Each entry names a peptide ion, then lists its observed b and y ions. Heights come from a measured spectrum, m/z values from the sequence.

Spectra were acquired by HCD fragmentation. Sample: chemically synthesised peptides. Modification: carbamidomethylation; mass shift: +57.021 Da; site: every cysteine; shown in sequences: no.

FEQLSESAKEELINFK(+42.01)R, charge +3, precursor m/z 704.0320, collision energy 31
[175.119,14] = y1+ / [246.650,1] = y3++ / [277.118,48] = b2+ / [345.224,9] = y2+ / [360.214,2] = y5++ / [405.177,45] = b3+ / [492.293,19] = y3+ / [518.261,7] = b4+ /
[606.336,89] = y4+ / [609.846,22] = y9++ / [639.796,2] = b11++ / [645.364,10] = y10++ / [688.880,28] = y11++ / [719.420,55] = y5+ / [753.402,17] = y12++ / [796.918,100] = y13++ /
[832.504,32] = y6+ / [853.460,76] = y14++ / [917.489,59] = y15++ / [961.547,38] = y7+ / [982.010,22] = y16++ / [1090.589,56] = y8+ / [1149.542,2] = b10+ / [1218.684,21] = y9+ /
[1278.585,9] = b11+ / [1289.721,9] = y10+ / [1376.753,10] = y11+ / [1391.669,4] = b12+ / [1505.796,3] = y12+ / [1592.828,5] = y13+

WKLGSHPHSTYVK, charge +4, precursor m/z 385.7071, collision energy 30
[147.113,100] = y1+ / [246.181,52] = y2+ / [315.168,10] = b8+++ / [367.695,21] = y6++ / [371.521,3] = y10+++ / [409.245,37] = y3+ / [416.222,71] = y7++ / [428.266,3] = b3+ /
[451.914,4] = y12+++ / [472.248,4] = b8++ / [484.751,15] = y8++ / [510.292,27] = y4+ / [528.267,9] = y9++ / [556.778,83] = y10++ / [566.288,4] = b10++ / [597.324,52] = y5+ /
[613.320,38] = y11++ / [709.378,8] = b6+ / [734.383,26] = y6+ / [831.436,71] = y7+

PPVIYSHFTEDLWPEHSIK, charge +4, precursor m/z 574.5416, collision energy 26
[147.113,2] = y1+ / [242.648,1] = y4++ / [294.181,1] = b3+ / [347.229,2] = y3+ / [355.695,37] = y6++ / [397.713,5] = b7++ / [448.735,4] = y7++ / [471.248,1] = b8++ /
[484.288,6] = y4+ / [505.277,3] = y8++ / [521.771,3] = b9++ / [586.293,4] = b10++ / [613.330,5] = y5+ / [643.806,100] = b11++ / [657.361,2] = b6+ / [677.836,4] = y11++ /
[679.323,2] = b17+++ / [700.348,40] = b12++ / [710.383,79] = y6+ / [733.369,4] = y18+++ / [751.370,2] = y12++ / [793.388,3] = b13++ / [794.420,4] = b7+ / [896.462,4] = y7+ /
[1286.605,2] = b11+ / [1399.689,2] = b12+

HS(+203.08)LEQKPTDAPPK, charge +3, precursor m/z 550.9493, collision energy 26
[244.166,5] = y2+ / [341.218,12] = y3+ / [363.195,10] = y7++ / [412.255,29] = y4+ / [491.272,5] = y9++ / [527.282,1] = y5+ / [612.335,3] = y11++ / [620.296,13] = b9++ /
[670.304,1] = b4+ / [704.341,1] = b11++ / [725.383,100] = y7+ / [757.391,1] = y12++ / [798.363,1] = b5+ / [853.478,2] = y8+ / [981.536,1] = y9+ / [1110.579,1] = y10+ /
[1223.663,3] = y11+

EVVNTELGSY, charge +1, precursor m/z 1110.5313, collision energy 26
[182.081,1] = y1+ / [229.118,12] = b2+ / [269.113,4] = y2+ / [326.135,4] = y3+ / [328.187,11] = b3+ / [439.219,20] = y4+ / [442.230,25] = b4+ / [543.277,56] = b5+ /
[568.261,15] = y5+ / [669.309,36] = y6+ / [672.320,100] = b6+ / [783.352,24] = y7+ / [785.404,67] = b7+ / [842.425,32] = b8+ / [882.420,18] = y8+ / [929.457,39] = b9+

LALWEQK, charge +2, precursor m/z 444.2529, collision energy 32
[147.113,13] = y1+ / [185.128,78] = b2+ / [275.171,51] = y2+ / [298.213,4] = b3+ / [352.192,8] = y5++ / [404.214,36] = y3+ / [590.293,95] = y4+ / [703.377,100] = y5+ /
[774.414,79] = y6+

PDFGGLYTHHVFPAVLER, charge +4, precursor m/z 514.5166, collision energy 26
[175.119,7] = y1+ / [209.126,6] = y3++ / [213.087,7] = b2+ / [258.661,6] = y4++ / [304.162,14] = y2+ / [342.706,88] = y6++ / [360.155,3] = b3+ / [408.865,5] = b11+++ /
[416.240,5] = y7++ / [417.246,63] = y3+ / [457.888,18] = b12+++ / [474.198,3] = b5+ / [490.238,5] = b13+++ / [513.917,7] = b14+++ / [516.314,58] = y4+ / [534.303,2] = y9++ /
[563.259,48] = b10++ / [587.351,26] = y5+ / [602.833,3] = y10++ / [612.793,61] = b11++ / [614.993,2] = y16+++ / [653.357,5] = y11++ / [684.404,56] = y6+ / [686.328,100] = b12++ /
[734.888,6] = y12++ / [750.346,2] = b7+ / [770.373,37] = b14++ / [819.907,5] = b15++ / [831.472,2] = y7+ / [848.452,2] = y15++ / [988.452,4] = b9+ / [1125.511,3] = b10+ /
[1224.580,2] = b11+